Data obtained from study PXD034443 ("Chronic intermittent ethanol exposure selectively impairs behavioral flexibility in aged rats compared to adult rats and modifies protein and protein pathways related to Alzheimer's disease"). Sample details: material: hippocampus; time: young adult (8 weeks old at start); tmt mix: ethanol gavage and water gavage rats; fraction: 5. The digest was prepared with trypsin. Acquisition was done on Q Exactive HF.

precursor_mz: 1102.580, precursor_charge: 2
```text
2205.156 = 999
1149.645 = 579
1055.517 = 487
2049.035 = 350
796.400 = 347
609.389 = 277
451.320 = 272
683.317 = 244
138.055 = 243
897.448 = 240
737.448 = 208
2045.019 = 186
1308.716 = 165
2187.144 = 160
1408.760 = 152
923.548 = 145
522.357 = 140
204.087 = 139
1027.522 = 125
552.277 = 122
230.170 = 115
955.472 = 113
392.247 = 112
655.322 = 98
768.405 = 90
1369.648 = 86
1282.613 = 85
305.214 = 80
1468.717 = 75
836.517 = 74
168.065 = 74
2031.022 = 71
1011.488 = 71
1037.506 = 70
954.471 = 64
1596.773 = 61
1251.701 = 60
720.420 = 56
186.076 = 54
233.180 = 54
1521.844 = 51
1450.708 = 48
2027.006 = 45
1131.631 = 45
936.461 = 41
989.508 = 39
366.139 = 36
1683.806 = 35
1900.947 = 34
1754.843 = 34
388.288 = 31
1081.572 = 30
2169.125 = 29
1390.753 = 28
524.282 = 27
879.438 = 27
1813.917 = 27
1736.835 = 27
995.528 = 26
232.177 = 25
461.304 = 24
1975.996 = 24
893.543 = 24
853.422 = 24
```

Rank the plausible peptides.
(tmtpro)-SC(cam)MLTGTPESVQSAK(tmtpro) (0.99)

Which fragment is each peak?
1149.645 -> y8, 1055.517 -> b7, 796.400 -> b4, 609.389 -> y3, 451.320 -> y1, 683.317 -> b3, 897.448 -> b5, 737.448 -> y4, 1408.760 -> y11, 923.548 -> y6, 522.357 -> y2, 1027.522 -> a7, 552.277 -> b2, 392.247 -> b1, 655.322 -> a3, 768.405 -> a4, 305.214 -> tag ion, 836.517 -> y5, 1037.506 -> b7-H2O, 954.471 -> b6, 720.420 -> y4-NH3, 1521.844 -> y12, 1131.631 -> y8-H2O, 936.461 -> b6-H2O, 1390.753 -> y11-H2O, 524.282 -> a2, 879.438 -> b5-H2O

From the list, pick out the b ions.
b1, b2, b3, b4, b5, b6 and b7.

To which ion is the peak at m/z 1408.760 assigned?
Peak m/z 1408.760 -> y11: the last 11 residues (TGTPESVQSAK), charge 1+.